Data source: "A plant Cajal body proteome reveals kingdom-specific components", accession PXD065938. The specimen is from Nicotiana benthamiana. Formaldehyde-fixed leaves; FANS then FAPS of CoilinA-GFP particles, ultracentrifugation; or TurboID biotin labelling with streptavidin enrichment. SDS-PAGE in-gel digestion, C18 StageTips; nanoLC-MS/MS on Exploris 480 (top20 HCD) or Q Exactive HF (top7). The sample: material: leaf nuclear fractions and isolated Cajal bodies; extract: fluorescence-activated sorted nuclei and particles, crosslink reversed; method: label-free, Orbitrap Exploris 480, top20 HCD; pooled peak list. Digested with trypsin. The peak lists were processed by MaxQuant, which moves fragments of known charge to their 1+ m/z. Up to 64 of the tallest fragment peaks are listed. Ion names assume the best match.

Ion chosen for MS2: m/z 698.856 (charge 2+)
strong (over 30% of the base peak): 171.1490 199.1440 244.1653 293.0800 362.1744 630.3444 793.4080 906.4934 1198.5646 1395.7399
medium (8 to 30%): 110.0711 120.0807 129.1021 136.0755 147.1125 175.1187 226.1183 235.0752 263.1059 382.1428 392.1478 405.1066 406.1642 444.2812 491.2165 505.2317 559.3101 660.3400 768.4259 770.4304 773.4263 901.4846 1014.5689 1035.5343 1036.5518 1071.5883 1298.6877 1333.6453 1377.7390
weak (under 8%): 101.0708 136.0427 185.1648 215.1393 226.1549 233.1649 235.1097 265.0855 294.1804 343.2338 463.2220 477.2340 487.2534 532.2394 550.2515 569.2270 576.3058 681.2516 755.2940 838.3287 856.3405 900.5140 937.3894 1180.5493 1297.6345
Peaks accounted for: y1-H2O (129.1021) | imm. Y (136.0755) | y1 (147.1125) | a2 (171.1490) | b2 (199.1440) | y2-H2O (226.1549) | YA internal (235.1097) | y2 (244.1653) | VM[+31.9898] internal (263.1059) | M[+31.9898]E-CO internal (265.0855) | M[+31.9898]E internal (293.0800) | y3 (343.2338) | b3 (362.1744) | VM[+31.9898]E internal (392.1478) | M[+31.9898]EL internal (406.1642) | y4 (444.2812) | a4 (463.2220) | ELYA internal (477.2340) | b4 (491.2165) | VM[+31.9898]EL internal (505.2317) | y5 (559.3101) | M[+31.9898]ELY internal (569.2270) | y6 (630.3444) | y7 (793.4080) | y8 (906.4934) | y9 (1035.5343) | y10-H2O (1180.5493) | y10 (1198.5646) | y11 (1297.6345)
Ranked matches:
1) VVM[+31.9898]ELYADTVPK (prob. 90%)
PTMs: dioxidation on M3
Molecular formula: C62H101N13O21S
Calculated monoisotopic mass: 1395.6956 Da
Bond coverage: 11 of 11
Order not fixed by the main ion series: none